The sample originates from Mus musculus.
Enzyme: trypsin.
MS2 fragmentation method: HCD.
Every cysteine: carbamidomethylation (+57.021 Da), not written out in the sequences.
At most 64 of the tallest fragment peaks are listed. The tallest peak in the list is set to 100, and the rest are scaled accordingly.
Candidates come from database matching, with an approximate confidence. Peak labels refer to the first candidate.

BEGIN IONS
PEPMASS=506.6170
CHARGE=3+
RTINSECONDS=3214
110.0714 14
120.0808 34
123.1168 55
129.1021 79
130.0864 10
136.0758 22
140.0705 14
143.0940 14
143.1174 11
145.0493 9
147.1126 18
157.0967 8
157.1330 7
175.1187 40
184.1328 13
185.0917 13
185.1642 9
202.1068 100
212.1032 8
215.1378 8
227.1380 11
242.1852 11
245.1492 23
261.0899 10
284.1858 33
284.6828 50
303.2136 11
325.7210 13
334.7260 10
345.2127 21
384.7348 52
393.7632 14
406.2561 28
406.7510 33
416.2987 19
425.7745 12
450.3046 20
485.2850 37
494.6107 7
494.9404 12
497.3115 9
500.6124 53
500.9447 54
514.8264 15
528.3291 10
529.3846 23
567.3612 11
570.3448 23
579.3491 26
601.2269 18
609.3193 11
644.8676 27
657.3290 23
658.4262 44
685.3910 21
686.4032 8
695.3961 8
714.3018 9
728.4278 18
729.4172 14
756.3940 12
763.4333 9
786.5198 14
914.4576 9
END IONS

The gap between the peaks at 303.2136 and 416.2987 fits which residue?
Measured gap 113.0851 versus residue mass 113.0841: a match to leucine or isoleucine (L/I).

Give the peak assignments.
y1+ +R 175.12, y2+ +K 303.21, y3+ +L 416.30, y4+ +L 529.38, y5+ +E 658.43, y6+ +K 786.52, y6++ 393.76, y7++ +L 450.30, y8++ +E 514.83, y9++ +E 579.35, y10++ +M 644.87, y11++ +T 695.40, y9-H2O++ 570.34, b2-H2O+ 212.10, b5-H2O+ 601.23, prec-H2O+++ 500.61, prec-NH3+++ 500.94

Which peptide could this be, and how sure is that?
QTMEELKELLKR (prob. 0.99)

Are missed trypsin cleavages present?
The peptide has 2, after K7 and K11.

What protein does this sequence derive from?
Hepatocyte growth factor-regulated tyrosine kinase substrate (Hgs, Q99LI8), residues 87 to 98.

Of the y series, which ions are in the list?
y1, y2, y3, y4, y5, y6, y7, y8, y9, y10 and y11.

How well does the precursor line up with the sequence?
Taking 506.6167 as the calculated m/z, the error equals +0.6 ppm.